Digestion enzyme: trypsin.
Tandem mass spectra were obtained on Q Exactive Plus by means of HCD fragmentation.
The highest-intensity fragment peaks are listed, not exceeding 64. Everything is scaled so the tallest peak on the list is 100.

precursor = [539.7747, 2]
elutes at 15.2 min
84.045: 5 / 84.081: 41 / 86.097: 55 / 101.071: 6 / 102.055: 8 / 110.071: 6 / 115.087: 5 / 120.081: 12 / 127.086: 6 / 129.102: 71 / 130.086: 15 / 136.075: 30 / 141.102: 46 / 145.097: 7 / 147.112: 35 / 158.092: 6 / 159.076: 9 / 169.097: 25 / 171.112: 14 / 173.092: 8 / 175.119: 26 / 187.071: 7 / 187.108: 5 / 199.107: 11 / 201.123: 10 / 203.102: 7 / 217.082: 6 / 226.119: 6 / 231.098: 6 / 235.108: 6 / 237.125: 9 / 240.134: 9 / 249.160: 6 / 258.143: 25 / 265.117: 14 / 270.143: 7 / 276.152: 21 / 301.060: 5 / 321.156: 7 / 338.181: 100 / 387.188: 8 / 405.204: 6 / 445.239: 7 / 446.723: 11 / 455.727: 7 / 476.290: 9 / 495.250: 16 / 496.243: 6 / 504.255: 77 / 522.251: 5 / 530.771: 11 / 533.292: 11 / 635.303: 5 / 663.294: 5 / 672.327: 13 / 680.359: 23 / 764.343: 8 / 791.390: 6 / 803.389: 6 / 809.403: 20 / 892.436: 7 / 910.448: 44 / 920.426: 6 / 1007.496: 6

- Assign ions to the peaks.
  E-H2O immonium (84.045); K-NH3 immonium (84.081); E immonium (102.055); F immonium (120.081); y_1-H2O (129.102); y_1-NH3 (130.086); a_2 (141.102); y_1 (147.112); b_2 (169.097); internal PT-CO (171.112); internal PT (199.107); internal TE-CO (203.102); internal TE (231.098); y_2-H2O (258.143); b_3 (270.143); y_2 (276.152); y_3-H2O (387.188); y_7-H2O^2 (446.723); y_7^2 (455.727); y_8-H2O^2 (495.250); y_8^2 (504.255); prec-H2O^2 (530.771); y_4 (533.292); y_5 (680.359); y_6-H2O (791.390); b_7 (803.389); y_6 (809.403); y_7-H2O (892.436); y_7 (910.448); y_8 (1007.496)

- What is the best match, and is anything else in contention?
  APTEFKEEK
Confidence in the match: very strong

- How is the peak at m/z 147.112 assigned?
  m/z 147.112 = y_1; the last residue (K), charge 1+.

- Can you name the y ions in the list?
  y1, y2, y4, y5, y6, y7 and y8.

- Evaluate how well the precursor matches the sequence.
  Calculated m/z: 539.7744; error: +0.6 ppm.